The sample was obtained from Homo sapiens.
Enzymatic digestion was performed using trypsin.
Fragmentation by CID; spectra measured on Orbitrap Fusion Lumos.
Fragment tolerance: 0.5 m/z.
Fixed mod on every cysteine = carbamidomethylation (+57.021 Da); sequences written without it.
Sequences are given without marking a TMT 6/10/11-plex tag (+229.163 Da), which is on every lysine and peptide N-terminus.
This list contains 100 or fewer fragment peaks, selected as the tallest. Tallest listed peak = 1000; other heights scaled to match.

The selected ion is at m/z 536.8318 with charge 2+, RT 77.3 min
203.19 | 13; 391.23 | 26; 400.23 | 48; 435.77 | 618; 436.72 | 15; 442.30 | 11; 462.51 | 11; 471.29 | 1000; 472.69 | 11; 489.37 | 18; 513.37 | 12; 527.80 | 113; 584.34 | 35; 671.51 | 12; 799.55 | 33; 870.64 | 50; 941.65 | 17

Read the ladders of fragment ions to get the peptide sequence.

The neutral mass of the precursor (m/z 536.8318, 2+) is 1071.649 Da.

Reading from the N-terminal end, the b series starts at a proton (1.007):
b 513.37: +512.36 = a gap, perhaps P + W, after taking off the terminal +229.16
b 584.34: +70.97 = A
b 671.51: +87.17 = S
b 799.55: +128.04 = Q
b 870.64: +71.09 = A
b 941.65: +71.01 = A
Beyond the last b ion, up to the whole peptide (MH+, less water): 113.00 = L/I

The steps fix [gap 512.36]ASQAAL, where a mass stands for residues that they leave open. L stands for leucine or isoleucine, which have the same mass.

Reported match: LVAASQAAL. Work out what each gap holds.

- [+229.1629]-LVA: calculated 512.353, observed 512.36
The whole peptide comes to 1071.649 Da, against 1071.649 measured.

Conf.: 99%
Matched peaks:
203.19,y2
513.37,b3
584.34,b4
671.51,b5
799.55,b6
870.64,b7
941.65,b8
471.29,y5-18
527.80,parent-18^2+